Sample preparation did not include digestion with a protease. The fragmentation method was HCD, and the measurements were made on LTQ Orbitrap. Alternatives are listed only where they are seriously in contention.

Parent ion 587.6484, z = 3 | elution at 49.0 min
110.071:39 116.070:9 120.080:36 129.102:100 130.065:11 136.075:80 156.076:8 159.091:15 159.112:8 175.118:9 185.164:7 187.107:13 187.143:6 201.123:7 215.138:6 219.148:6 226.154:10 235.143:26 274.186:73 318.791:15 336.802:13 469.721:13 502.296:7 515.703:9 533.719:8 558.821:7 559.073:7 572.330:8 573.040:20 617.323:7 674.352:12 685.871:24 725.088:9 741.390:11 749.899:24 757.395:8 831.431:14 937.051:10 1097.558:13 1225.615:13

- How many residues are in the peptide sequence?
  The peptide is 15 residues long.

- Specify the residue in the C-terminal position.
  Arginine, written R.

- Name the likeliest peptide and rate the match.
  VYQGAIRQIDDIDVR (confident)

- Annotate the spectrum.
  y1 at 175.118, y2 at 274.186, y4 at 502.296, y5 at 617.323, y12^2 at 685.871, y13^2 at 749.899, y14^2 at 831.431, y13-17^2 at 741.390, a2 at 235.143, Imm-Y at 136.075

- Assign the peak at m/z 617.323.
  The identity of the m/z 617.323 peak is y5: the last 5 residues (DIDVR), charge 1+.